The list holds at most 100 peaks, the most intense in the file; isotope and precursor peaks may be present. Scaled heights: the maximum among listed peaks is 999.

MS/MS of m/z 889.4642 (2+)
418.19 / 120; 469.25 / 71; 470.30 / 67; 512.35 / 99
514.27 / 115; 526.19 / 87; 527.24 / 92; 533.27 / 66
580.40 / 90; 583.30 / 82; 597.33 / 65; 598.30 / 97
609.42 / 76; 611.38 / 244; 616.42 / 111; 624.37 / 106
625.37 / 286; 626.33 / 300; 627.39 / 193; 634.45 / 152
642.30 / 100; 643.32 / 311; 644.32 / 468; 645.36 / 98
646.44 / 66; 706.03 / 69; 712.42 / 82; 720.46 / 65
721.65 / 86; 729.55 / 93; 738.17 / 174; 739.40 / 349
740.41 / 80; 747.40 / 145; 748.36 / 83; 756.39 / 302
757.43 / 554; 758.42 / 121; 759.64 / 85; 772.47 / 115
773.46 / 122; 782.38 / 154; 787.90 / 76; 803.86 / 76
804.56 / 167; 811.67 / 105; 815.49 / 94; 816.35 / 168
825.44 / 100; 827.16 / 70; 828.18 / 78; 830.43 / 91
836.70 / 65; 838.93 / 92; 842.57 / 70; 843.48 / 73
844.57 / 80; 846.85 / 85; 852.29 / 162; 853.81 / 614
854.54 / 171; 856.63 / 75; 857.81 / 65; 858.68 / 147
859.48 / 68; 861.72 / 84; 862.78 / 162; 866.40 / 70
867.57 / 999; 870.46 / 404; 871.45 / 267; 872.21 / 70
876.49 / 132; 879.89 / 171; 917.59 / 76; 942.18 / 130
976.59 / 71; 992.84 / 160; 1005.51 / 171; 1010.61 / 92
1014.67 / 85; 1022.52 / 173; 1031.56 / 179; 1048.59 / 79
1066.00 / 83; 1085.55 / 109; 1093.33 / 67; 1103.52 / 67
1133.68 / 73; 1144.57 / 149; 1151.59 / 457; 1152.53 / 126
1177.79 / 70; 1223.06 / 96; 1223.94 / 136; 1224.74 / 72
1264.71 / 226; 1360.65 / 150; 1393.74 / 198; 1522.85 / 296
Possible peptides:
- [+26.0157]-TKEEIEQFLTDSLAK, 0.80
Neutral mass: 1776.914 Da
Fragment matches:
418.19: y4
533.27: y5 +D
634.45: y6 +T
747.40: y7 +L
1022.52: y9 +QF
1151.59: y10 +E
1264.71: y11 +I
1393.74: y12 +E
1522.85: y13 +E
514.27: b4
627.39: b5 +I
756.39: b6 +E
1031.56: b8 +QF
1144.57: b9 +L
1360.65: b11 +TD
876.49: y8-H2O
1005.51: y9-NH3
1133.68: y10-H2O
609.42: b5-H2O
739.40: b6-NH3
866.40: b7-H2O
740.41: b6-NH3 13C
748.36: y7 13C
1152.53: y10 13C

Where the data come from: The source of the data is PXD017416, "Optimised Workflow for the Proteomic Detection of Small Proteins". Sample from Bacillus subtilis subsp. subtilis str. 168. The sample: strain: 168 trp+; material: cells (intracellular proteins); extract: Lys-C digest; method: LTQ Orbitrap Elite, CID. Fragmentation by CID. Fragment tolerance: 0.5 m/z.